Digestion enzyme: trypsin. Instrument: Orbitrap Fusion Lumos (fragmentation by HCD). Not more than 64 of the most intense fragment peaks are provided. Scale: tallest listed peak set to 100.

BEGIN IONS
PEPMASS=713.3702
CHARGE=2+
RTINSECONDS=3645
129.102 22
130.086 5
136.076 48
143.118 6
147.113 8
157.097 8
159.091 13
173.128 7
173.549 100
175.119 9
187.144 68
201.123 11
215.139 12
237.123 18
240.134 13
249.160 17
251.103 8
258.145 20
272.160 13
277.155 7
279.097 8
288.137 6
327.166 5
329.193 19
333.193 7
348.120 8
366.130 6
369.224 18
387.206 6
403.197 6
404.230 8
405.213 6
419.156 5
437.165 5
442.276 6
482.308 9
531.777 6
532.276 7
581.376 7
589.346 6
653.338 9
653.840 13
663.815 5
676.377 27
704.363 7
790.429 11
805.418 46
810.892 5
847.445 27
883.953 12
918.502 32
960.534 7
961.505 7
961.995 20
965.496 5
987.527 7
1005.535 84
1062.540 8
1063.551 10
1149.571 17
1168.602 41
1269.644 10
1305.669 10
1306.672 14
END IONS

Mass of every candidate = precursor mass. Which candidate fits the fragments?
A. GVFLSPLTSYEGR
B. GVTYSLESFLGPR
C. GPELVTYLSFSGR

B.

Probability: 99%
Fragment ions: {"129.102": "a2", "136.076": "immonium Y", "157.097": "b2", "173.128": "int(VT-CO)", "175.119": "y1", "201.123": "int(VT)", "240.134": "b3-H2O", "251.103": "int(YS)", "258.145": "b3", "329.193": "y3", "403.197": "b4-H2O", "405.213": "int(SFLG)", "442.276": "y4", "589.346": "y5", "676.377": "y6", "704.363": "parent-H2O++", "805.418": "y7", "918.502": "y8", "987.527": "y9-H2O", "1005.535": "y9", "1168.602": "y10", "1269.644": "y11"}
Likely interfering peptide: TIGVMVMVHGDNMGLVLPPR [z=3] - b2 215.139, b3 272.160, y3 369.224, y4 482.308, y5 581.376, y12 1305.669